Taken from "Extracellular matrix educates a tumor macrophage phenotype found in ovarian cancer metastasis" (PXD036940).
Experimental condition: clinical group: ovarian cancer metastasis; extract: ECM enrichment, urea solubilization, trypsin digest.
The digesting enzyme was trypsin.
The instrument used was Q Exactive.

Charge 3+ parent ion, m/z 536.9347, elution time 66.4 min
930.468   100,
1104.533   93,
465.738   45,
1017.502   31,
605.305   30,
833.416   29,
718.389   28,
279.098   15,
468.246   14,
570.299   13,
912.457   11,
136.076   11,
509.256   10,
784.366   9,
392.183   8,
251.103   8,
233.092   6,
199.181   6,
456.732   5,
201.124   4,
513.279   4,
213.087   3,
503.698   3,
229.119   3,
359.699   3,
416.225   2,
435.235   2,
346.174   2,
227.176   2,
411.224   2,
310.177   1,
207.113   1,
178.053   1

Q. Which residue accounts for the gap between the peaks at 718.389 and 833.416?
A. The gap amounts to 115.027; the matching residue is aspartate (D) at residue mass 115.027.

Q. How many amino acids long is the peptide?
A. 14 residues in total.

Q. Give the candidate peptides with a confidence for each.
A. YDLISSPDIHGTYK, 0.99

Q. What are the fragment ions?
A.
310.177	y2 +YK
411.224	y3 +T
468.246	y4 +G
605.305	y5 +H
718.389	y6 +I
359.699	y6^2
833.416	y7 +D
930.468	y8 +P
465.738	y8^2
1017.502	y9 +S
509.256	y9^2
1104.533	y10 +S
279.098	b2 +YD
392.183	b3 +L
912.457	y8-H2O
456.732	y8-H2O^2
251.103	a2
199.181	int LI-CO
201.124	int IS
213.087	int PD
227.176	int LI
229.119	int DL
136.076	Y immonium

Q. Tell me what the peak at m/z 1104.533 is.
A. The signal at m/z 1104.533 is annotated y10: the last 10 residues (SSPDIHGTYK), charge 1+.

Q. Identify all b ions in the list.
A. b2 and b3.

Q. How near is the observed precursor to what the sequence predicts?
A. Taking 536.9350 as the calculated m/z, the error equals -0.5 ppm.

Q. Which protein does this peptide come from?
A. Pigment epithelium-derived factor (SERPINF1, P36955), residues 110 to 123.